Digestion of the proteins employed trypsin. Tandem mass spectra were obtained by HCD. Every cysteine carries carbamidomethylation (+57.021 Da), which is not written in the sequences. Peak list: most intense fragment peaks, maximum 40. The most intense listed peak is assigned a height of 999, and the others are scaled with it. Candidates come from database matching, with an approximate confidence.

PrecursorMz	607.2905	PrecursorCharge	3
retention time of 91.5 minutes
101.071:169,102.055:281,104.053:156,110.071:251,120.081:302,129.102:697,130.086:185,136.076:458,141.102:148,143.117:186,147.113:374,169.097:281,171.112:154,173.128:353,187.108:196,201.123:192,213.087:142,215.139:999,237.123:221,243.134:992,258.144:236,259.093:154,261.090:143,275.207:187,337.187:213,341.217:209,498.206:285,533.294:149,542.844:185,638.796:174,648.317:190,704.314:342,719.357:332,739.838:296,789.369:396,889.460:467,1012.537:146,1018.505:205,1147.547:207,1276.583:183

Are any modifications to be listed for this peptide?
None.

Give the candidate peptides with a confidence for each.
LEVAMEEEGLADEEKK (99%)

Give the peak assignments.
147.113 y1 +K, 275.207 y2 +K, 533.294 y4 +EE, 648.317 y5 +D, 719.357 y6 +A, 889.460 y8 +GL, 1018.505 y9 +E, 1147.547 y10 +E, 1276.583 y11 +E, 638.796 y11 2+, 704.314 y12 2+ +M, 739.838 y13 2+ +A, 789.369 y14 2+ +V, 243.134 b2 +LE, 129.102 y1-H2O, 130.086 y1-NH3, 258.144 y4-H2O 2+, 215.139 a2, 143.117 int. VA-CO, 171.112 int. VA, 259.093 int. EE, 261.090 int. ME, 102.055 imm E, 104.053 imm M

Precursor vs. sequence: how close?
Against the calculated m/z of 607.2925, the error is -3.3 ppm.